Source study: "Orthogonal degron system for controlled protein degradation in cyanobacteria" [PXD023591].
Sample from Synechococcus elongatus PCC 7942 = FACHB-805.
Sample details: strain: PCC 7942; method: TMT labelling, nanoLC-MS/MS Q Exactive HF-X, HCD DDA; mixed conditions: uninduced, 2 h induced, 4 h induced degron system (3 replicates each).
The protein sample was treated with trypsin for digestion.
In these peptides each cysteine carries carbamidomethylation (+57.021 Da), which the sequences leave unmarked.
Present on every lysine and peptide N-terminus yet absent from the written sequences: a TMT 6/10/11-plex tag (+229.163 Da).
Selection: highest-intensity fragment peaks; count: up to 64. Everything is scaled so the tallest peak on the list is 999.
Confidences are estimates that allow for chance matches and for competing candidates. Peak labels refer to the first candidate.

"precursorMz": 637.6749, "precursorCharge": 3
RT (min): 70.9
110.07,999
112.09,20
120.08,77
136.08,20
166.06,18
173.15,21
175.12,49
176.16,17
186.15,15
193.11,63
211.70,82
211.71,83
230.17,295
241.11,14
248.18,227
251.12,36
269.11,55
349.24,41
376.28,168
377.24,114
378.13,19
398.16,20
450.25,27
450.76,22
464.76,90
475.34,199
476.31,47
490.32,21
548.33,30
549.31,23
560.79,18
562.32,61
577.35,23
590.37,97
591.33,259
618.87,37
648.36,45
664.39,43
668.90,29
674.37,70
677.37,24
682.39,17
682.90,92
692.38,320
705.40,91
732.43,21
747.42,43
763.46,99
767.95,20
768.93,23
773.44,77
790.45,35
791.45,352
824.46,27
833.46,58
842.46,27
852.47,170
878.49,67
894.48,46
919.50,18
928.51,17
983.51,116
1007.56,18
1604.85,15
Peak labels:
376.28	y1 +K
475.34	y2 +V
590.37	y3 +D
705.40	y4 +D
852.47	y5 +F
983.51	y6 +M
560.79	y7^2 +H
377.24	b1 +F
476.31	b2 +V
591.33	b3 +D
692.38	b4 +T
791.45	b5 +V
928.51	b6 +H
464.76	b6^2
674.37	b4-H2O
773.44	b5-H2O
349.24	a1
664.39	a4
763.46	a5
241.11	internal HM-CO
269.11	internal HM
378.13	internal FDD
110.07	imm. H
120.08	imm. F
230.17	intact tag
First choice: FVDTVHMFDDVK
Posterior probability: 0.99
Could also be: nothing close
Modifications: only the fixed ones
Precursor mass error: +0.8 ppm
Share of listed intensity explained: 71%
Bond coverage: 11 of 11
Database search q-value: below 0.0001